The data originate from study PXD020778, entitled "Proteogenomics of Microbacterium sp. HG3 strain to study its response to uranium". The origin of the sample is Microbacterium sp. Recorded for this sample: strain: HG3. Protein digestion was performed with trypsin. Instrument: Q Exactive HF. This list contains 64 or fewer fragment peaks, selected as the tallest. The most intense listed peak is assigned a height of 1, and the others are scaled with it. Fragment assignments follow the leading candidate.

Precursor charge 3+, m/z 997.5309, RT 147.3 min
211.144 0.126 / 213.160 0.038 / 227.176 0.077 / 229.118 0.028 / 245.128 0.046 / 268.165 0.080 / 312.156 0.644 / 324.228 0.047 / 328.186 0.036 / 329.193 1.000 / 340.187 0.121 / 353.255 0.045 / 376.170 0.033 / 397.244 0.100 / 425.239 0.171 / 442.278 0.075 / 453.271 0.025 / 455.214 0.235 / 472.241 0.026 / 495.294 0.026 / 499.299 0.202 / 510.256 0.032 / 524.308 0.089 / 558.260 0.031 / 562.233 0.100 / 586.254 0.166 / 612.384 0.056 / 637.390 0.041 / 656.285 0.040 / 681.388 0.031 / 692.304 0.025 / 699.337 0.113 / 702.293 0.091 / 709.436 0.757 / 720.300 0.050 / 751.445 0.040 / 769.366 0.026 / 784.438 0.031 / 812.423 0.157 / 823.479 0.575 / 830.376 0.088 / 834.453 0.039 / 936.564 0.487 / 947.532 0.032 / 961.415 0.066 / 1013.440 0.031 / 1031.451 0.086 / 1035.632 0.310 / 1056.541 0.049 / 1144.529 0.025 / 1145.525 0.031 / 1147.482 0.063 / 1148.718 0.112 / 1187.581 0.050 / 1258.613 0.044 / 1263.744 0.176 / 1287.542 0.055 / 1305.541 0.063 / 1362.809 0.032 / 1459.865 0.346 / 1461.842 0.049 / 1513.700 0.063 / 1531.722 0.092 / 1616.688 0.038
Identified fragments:
329.193 y_3 +PGR
442.278 y_4 +I
499.299 y_5 +G
612.384 y_6 +L
709.436 y_7 +P
823.479 y_8 +N
936.564 y_9 +L
1035.632 y_10 +V
1148.718 y_11 +I
1263.744 y_12 +D
1362.809 y_13 +V
1459.865 y_14 +P
227.176 b_2 +IL
324.228 b_3 +P
681.388 b_6 +IED
812.423 b_7 +M
1056.541 b_9 +PF
1187.581 b_10 +M
1258.613 b_11 +A
1531.722 b_14 +DGT
1513.700 b_14-H2O
211.144 internal-LP
213.160 internal-IV
229.118 internal-DI
245.128 internal-PF
268.165 internal-PLG
312.156 internal-PVD
328.186 internal-VDI
340.187 internal-PIE
376.170 internal-MPF
425.239 internal-PVDI
453.271 internal-LPIE
455.214 internal-PIED
524.308 internal-PVDIV
562.233 internal-PFMAD
586.254 internal-PIEDM
637.390 internal-PVDIVL
Top hit: ILPIEDMPFMADGTPVDIVLNPLGIPGR
P(correct): 99%
Alternative assignments: nothing close
Formula: C136H220N32O39S2 | Theoretical neutral mass: 2989.5657 Da | Precursor mass error: +1.7 ppm | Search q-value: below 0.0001 | Measured neutral mass: 2989.571 Da | Order taken from the database: I4-D6, P8-F9, D12-T14, P26-R28